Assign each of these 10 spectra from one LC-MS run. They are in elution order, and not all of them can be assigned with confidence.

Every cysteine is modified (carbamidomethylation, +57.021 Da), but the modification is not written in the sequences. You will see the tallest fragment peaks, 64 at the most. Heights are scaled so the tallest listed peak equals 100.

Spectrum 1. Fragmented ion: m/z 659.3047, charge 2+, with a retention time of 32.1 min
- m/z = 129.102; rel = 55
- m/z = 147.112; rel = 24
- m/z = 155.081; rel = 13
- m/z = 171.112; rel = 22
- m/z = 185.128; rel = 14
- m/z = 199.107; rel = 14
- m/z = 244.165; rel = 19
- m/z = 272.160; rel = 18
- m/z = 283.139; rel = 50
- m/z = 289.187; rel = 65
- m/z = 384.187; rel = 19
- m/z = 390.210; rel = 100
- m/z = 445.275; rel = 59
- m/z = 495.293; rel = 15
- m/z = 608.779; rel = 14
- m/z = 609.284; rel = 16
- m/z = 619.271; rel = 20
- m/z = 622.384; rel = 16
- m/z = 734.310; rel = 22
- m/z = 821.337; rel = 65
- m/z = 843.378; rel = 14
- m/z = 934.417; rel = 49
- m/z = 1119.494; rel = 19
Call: TPGQLSDNN(deam)SRQ - fairly high
Chemical formula: C51H84N18O23 | Observed mass: 1316.595 Da
Assignments: 390.210 y_3 | 619.271 y_5 | 734.310 y_6 | 821.337 y_7 | 934.417 y_8 | 1119.494 y_10 | 608.779 y_11²⁺ | 199.107 b_2 | 384.187 b_4 | 171.112 a_2 | 155.081 internal PG | 283.139 internal PGQ | 609.284 y_11²⁺ iso1

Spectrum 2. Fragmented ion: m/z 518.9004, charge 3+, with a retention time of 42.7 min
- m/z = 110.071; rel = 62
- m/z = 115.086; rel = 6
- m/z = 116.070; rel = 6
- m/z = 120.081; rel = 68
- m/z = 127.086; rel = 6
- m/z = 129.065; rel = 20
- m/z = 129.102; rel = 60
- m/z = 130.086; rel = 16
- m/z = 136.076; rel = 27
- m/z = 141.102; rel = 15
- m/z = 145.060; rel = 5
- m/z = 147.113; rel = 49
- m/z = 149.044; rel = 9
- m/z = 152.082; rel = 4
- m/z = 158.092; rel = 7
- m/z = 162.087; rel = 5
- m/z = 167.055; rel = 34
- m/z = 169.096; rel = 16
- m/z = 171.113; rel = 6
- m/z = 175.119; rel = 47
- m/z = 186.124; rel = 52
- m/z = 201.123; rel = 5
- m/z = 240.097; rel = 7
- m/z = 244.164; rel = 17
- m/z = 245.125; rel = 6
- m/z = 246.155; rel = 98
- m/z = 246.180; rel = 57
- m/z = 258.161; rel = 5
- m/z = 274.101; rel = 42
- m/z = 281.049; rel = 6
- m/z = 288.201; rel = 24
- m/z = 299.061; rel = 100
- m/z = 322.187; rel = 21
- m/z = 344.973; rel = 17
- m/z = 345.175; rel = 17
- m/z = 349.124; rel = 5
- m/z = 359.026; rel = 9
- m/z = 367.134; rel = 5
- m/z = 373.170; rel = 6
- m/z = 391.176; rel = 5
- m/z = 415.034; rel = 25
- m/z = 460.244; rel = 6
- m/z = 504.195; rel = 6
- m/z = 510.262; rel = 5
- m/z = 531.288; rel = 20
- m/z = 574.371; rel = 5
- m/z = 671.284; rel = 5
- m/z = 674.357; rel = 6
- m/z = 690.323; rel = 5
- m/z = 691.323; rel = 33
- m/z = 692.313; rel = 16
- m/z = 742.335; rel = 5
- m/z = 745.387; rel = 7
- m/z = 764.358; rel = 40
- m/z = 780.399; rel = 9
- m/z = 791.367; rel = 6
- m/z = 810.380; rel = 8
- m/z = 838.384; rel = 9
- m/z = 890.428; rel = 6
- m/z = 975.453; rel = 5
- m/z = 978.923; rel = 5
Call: NVHDNHFCAVN(deam)AR - high
Chemical formula: C64H95N23O21S | Observed mass: 1553.679 Da
Assignments: 175.119 y_1 | 246.155 y_2 | 460.244 y_4 | 531.288 y_5 | 691.323 y_6 | 838.384 y_7 | 975.453 y_8 | 671.284 y_11²⁺ | 158.092 y_1-NH3 | 504.195 b_8-NH3²⁺ | 186.124 a_2 | 367.134 internal HDN | 110.071 immonium H | 120.081 immonium F

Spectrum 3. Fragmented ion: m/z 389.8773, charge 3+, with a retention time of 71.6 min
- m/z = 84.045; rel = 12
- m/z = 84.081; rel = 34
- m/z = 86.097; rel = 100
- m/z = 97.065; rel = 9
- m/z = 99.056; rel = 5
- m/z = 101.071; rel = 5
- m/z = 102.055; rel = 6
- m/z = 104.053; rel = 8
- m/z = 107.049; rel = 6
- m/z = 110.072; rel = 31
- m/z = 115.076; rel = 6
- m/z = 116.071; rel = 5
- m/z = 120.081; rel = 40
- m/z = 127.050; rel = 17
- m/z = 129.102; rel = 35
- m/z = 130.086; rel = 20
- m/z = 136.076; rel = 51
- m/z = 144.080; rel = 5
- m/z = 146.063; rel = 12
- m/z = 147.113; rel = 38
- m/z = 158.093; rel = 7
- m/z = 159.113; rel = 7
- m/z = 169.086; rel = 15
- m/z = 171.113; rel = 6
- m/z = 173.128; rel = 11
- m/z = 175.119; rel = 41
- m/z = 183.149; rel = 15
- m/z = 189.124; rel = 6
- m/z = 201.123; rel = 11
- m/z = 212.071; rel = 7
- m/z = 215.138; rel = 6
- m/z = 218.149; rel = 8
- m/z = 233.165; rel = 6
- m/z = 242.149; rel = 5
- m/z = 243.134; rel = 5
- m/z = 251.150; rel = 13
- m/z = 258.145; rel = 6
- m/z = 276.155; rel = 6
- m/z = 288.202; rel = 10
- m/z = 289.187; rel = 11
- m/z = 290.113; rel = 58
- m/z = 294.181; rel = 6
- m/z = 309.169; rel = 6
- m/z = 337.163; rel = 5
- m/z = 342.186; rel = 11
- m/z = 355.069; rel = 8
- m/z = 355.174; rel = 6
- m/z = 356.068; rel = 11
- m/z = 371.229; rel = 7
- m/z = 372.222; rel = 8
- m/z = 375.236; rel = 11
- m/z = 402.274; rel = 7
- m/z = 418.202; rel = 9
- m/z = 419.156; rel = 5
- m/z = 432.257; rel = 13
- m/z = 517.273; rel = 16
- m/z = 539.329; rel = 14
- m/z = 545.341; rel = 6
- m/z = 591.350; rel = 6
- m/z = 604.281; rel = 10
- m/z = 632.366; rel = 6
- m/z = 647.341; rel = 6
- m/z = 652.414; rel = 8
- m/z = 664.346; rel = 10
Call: N(-nh3)GYTPLHIAAK - medium
Observed mass: 1166.610 Da
Assignments: 147.113 y_1 | 218.149 y_2 | 289.187 y_3 | 402.274 y_4 | 539.329 y_5 | 652.414 y_6 | 375.236 y_7²⁺ | 419.156 b_4 | 129.102 y_1-H2O | 130.086 y_1-NH3 | 201.123 y_2-NH3 | 127.050 a_2 | 290.113 a_3 | 251.150 internal LH | 84.081 immonium K-NH3 | 86.097 immonium L/I | 110.072 immonium H | 136.076 immonium Y

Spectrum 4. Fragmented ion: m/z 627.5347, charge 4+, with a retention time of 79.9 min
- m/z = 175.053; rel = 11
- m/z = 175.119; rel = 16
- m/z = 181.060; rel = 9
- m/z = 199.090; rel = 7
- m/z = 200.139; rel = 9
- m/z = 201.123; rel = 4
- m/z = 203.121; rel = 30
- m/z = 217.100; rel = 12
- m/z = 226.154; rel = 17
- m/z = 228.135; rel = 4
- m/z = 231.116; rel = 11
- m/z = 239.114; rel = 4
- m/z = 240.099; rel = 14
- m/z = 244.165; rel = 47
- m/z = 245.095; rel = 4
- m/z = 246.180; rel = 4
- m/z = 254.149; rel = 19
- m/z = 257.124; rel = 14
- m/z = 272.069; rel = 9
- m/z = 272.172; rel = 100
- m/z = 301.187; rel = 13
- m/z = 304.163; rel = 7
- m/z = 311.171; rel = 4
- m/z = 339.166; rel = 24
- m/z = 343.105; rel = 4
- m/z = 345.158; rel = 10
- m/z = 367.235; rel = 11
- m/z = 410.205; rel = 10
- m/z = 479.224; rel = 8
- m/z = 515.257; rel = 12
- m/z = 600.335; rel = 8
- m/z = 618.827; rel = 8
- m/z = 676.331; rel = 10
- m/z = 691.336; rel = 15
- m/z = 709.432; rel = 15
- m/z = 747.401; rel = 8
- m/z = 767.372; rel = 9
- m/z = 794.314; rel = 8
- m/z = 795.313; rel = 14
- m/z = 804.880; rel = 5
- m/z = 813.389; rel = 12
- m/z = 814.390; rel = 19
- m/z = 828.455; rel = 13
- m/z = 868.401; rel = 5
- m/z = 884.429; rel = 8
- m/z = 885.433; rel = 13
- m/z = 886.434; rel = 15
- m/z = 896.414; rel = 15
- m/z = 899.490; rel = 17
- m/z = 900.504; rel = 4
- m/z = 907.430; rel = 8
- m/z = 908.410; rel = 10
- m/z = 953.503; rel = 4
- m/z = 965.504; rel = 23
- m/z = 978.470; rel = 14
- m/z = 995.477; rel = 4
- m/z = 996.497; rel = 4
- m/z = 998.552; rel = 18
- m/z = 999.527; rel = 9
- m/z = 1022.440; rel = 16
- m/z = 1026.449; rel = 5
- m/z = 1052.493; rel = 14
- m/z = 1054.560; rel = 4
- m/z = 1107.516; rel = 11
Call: no peptide assigned
Observed mass: 2506.110 Da

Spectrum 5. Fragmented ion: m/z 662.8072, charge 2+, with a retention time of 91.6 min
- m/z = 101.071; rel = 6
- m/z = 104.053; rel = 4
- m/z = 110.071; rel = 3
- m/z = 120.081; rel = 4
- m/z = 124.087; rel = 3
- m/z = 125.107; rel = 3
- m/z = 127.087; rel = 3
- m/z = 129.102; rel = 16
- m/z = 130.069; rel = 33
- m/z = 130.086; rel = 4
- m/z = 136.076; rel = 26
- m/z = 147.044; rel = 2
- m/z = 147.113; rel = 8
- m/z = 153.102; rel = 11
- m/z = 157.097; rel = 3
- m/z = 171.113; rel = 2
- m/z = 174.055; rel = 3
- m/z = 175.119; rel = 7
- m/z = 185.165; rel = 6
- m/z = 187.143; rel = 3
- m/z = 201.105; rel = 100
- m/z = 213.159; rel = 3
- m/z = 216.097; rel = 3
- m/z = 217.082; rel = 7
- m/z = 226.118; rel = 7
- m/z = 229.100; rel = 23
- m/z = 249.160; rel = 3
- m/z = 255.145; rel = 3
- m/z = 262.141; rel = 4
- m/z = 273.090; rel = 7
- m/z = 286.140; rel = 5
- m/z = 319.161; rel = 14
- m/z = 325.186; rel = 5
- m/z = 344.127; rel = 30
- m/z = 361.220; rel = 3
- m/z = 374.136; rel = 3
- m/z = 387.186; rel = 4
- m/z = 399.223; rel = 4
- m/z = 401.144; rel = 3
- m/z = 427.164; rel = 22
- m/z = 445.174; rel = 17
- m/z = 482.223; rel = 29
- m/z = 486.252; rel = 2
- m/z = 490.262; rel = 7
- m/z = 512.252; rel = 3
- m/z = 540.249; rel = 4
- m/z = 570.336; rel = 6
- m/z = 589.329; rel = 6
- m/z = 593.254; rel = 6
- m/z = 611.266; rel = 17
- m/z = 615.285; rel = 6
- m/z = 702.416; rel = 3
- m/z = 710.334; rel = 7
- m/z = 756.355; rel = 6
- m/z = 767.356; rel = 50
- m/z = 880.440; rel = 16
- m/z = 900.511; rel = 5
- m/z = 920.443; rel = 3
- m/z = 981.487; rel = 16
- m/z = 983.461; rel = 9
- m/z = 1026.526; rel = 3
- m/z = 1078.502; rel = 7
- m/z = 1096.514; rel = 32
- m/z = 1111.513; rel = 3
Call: (+26)-AMDTLGVEYGDK - fairly high
Observed mass: 1323.600 Da
Assignments: 147.113 y_1 | 262.141 y_2 | 319.161 y_3 | 482.223 y_4 | 611.266 y_5 | 710.334 y_6 | 767.356 y_7 | 880.440 y_8 | 981.487 y_9 | 1096.514 y_10 | 229.100 b_2 | 344.127 b_3 | 445.174 b_4 | 615.285 b_6 | 129.102 y_1-H2O | 130.086 y_1-NH3 | 593.254 y_5-H2O | 1078.502 y_10-H2O | 427.164 b_4-H2O | 540.249 b_5-H2O | 201.105 a_2 | 157.097 internal GV | 171.113 internal LG | 217.082 internal DT | 286.140 internal GVE | 387.186 internal DTLG | 399.223 internal LGVE | 104.053 immonium M | 136.076 immonium Y

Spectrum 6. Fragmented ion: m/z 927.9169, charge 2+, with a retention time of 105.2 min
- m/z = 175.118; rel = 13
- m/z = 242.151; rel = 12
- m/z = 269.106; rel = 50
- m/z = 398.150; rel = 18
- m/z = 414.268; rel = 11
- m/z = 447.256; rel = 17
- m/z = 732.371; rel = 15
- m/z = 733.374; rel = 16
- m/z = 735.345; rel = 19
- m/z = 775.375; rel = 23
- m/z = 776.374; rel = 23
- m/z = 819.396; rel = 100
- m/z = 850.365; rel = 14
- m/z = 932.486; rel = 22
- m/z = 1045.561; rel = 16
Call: MHESLM(ox)LFDSICNNK - fairly high
Chemical formula: C77H123N21O26S3 | Observed mass: 1853.819 Da
Assignments: 735.345 y_6 | 850.365 y_7 | 269.106 b_2 | 398.150 b_3

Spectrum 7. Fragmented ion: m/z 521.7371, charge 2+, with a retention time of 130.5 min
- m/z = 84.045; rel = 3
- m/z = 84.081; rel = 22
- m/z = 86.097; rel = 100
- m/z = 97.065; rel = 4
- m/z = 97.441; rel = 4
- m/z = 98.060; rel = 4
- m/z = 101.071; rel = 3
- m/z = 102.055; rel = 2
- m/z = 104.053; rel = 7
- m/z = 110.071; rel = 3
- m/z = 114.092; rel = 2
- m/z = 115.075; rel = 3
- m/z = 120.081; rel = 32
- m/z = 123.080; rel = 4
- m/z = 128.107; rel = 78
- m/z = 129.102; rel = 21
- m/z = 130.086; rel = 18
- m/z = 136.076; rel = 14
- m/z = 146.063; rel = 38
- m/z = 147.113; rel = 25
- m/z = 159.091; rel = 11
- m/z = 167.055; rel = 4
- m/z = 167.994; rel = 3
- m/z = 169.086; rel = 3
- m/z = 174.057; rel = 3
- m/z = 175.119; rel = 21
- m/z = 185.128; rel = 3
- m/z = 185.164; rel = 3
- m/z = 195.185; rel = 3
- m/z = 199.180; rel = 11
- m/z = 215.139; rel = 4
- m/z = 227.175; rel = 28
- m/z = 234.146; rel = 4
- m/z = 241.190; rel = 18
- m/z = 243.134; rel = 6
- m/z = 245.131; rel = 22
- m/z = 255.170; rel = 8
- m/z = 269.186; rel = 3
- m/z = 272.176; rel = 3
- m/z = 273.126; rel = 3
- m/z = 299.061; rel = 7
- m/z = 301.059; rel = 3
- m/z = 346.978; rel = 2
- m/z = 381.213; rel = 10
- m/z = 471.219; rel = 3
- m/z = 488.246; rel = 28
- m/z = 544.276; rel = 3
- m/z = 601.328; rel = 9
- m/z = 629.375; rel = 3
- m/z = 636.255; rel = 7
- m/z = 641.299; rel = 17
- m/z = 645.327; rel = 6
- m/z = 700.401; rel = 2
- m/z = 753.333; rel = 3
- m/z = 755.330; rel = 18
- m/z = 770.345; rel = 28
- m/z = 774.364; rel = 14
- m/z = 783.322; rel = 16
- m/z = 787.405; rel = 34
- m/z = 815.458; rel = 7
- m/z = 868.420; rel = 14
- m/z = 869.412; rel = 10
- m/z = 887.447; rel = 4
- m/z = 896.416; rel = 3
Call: (+26)-M(ox)VEGFFDR - low
Observed mass: 1041.460 Da
Assignments: 175.119 y_1 | 641.299 y_5 | 770.345 y_6 | 869.412 y_7 | 174.057 b_1 | 273.126 b_2 | 753.333 b_6 | 146.063 a_1 | 245.131 a_2 | 84.045 immonium E-H2O | 102.055 immonium E | 104.053 immonium M | 120.081 immonium F

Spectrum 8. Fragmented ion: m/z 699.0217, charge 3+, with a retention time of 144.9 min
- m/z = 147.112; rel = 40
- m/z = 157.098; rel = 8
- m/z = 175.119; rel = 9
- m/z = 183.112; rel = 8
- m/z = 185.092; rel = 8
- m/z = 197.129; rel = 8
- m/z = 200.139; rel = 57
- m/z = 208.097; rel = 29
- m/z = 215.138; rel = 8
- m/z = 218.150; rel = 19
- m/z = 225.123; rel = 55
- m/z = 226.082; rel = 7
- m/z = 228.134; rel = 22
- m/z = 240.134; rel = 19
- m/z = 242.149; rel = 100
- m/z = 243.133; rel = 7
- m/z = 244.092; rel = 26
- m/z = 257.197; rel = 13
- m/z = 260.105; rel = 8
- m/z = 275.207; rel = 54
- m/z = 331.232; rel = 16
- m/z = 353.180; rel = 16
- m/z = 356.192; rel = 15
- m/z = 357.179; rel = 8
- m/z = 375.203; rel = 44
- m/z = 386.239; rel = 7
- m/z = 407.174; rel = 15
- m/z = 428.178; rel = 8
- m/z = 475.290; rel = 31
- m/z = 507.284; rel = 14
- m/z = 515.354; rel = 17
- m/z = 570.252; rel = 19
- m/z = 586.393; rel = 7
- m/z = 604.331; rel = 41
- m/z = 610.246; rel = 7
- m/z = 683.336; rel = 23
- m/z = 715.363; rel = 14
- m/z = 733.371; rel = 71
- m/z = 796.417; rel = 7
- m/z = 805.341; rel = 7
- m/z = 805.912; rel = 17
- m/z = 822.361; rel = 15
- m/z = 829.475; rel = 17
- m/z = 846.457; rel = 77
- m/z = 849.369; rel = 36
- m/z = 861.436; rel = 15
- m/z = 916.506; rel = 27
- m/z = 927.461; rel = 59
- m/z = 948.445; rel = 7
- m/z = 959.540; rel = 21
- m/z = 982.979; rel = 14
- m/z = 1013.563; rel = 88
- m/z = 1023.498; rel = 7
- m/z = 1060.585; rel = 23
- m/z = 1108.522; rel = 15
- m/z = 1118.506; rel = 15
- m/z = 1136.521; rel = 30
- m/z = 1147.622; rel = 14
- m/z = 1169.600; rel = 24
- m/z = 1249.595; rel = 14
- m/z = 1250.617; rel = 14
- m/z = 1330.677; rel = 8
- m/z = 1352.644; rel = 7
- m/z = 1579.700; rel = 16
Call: LQNELDNVSTLLEEAEKK and a sodium ion in place of a proton (+21.982 Da), position not fixed by the fragments - fairly high
Observed mass: 2094.043 Da
Assignments: 147.112 y_1 | 275.207 y_2 | 475.290 y_4 | 604.331 y_5 | 733.371 y_6 | 846.457 y_7 | 959.540 y_8 | 1060.585 y_9 | 1147.622 y_10 | 805.912 y_14²⁺ | 927.461 y_16²⁺ | 242.149 b_2 | 356.192 b_3 | 849.369 b_7 | 948.445 b_8 | 1136.521 b_10 | 1249.595 b_11 | 257.197 y_2-H2O | 386.239 y_3-H2O | 715.363 y_6-H2O | 861.436 y_15-H2O²⁺ | 982.979 y_17-NH3²⁺ | 225.123 b_2-NH3 | 1118.506 b_10-H2O | 1108.522 a_10 | 197.129 internal TL-H2O | 215.138 internal TL | 226.082 internal NE-H2O | 243.133 internal EL | 244.092 internal NE

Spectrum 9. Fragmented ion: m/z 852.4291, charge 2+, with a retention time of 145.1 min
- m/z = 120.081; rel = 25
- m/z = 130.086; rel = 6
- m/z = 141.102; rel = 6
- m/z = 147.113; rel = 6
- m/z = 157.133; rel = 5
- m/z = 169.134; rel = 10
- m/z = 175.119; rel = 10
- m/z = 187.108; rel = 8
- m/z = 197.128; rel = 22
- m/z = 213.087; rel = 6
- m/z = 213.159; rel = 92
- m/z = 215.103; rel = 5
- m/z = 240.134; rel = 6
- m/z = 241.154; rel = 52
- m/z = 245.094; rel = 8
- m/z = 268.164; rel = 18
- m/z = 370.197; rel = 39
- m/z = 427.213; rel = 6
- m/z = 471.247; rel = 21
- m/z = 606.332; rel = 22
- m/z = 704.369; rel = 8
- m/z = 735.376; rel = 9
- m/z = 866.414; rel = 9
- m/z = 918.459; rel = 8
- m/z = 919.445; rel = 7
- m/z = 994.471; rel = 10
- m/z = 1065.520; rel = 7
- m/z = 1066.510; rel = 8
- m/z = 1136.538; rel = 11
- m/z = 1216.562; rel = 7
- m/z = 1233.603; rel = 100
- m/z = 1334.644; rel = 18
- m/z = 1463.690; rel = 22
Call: (+26)-TLETPAAQMEGFLNR - medium
Observed mass: 1702.844 Da
Assignments: 175.119 y_1 | 606.332 y_5 | 735.376 y_6 | 866.414 y_7 | 994.471 y_8 | 1065.520 y_9 | 1136.538 y_10 | 1233.603 y_11 | 1334.644 y_12 | 1463.690 y_13 | 241.154 b_2 | 370.197 b_3 | 471.247 b_4 | 1216.562 y_11-NH3 | 213.159 a_2 | 240.134 internal PAA | 120.081 immonium F

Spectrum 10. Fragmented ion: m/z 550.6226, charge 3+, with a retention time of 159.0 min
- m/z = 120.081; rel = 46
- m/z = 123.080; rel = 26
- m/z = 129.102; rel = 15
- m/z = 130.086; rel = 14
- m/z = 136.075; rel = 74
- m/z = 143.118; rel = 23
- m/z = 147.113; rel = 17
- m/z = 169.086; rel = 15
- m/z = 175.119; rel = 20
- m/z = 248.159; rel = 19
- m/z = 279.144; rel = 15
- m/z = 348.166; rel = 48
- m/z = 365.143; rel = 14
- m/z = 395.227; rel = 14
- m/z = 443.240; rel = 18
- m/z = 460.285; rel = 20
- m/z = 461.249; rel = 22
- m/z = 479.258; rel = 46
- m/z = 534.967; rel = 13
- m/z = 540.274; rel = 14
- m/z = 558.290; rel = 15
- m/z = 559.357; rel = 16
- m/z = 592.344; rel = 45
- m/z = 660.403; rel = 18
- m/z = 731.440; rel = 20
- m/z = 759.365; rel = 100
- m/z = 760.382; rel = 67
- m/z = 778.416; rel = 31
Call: (ac)-VHSLLEGISNYFTK - fairly high
Chemical formula: C76H116N18O23 | Observed mass: 1648.846 Da
Assignments: 147.113 y_1 | 248.159 y_2 | 395.227 y_3 | 558.290 y_4 | 759.365 y_6 | 279.144 b_2 | 479.258 b_4 | 592.344 b_5 | 129.102 y_1-H2O | 130.086 y_1-NH3 | 540.274 y_4-H2O | 348.166 b_3-H2O | 461.249 b_4-H2O | 365.143 internal SNY | 120.081 immonium F | 136.075 immonium Y

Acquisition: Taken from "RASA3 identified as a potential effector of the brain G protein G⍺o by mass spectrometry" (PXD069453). Source species: Mus musculus. Experimental condition: material: whole brain lysate immunoprecipitate; treatment: anti-Gαo IP, GTPγS; dose: 100 µM nucleotide; extract: gel plug in-gel tryptic digest. Enzyme used for proteolysis: trypsin. The mass spectrometer used for acquisition was Q Exactive Plus.